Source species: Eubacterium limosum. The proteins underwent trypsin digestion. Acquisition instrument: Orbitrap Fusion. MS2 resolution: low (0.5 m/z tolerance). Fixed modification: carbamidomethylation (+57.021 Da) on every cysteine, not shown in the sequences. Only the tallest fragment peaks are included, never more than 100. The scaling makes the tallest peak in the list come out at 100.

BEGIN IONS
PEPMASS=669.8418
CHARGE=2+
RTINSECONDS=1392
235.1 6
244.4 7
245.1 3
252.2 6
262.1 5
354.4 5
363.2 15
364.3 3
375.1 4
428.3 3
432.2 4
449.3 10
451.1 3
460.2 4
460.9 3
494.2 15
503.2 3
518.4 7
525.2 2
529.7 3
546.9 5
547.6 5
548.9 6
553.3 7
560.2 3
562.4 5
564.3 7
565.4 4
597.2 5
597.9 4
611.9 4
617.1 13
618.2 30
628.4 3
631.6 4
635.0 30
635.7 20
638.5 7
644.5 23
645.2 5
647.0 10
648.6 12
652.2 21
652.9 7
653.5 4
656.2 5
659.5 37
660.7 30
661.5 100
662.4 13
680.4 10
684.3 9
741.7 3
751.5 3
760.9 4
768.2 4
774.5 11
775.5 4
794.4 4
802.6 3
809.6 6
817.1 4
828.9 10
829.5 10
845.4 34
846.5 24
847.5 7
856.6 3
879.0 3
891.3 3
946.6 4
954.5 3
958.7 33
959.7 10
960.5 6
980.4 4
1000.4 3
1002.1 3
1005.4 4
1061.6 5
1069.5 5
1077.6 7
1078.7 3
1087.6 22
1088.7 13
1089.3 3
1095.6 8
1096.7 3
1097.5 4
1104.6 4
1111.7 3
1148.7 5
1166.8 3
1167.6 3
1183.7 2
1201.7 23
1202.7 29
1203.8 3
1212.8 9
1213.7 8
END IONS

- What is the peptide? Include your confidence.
  HNEIADNLGISR
Confidence in the match: high
Also possible: none

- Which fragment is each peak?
  235.1 -> b2-17, 252.2 -> b2, 262.1 -> y2, 363.2 -> b3-18, 432.2 -> y4, 494.2 -> b4, 659.5 -> y6, 680.4 -> b6, 774.5 -> y7, 775.5 -> y7 iso1, 794.4 -> b7, 845.4 -> y8, 946.6 -> b9-18, 958.7 -> y9, 959.7 -> y9 iso1, 1077.6 -> b10, 1078.7 -> b10 iso1, 1087.6 -> y10, 1088.7 -> y10 iso1, 1183.7 -> y11-18, 1201.7 -> y11

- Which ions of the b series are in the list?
  b2, b4, b6, b7 and b10.

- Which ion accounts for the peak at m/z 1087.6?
  m/z: 1087.6 | Ion: y10 | Description: the last 10 residues (EIADNLGISR), charge 1+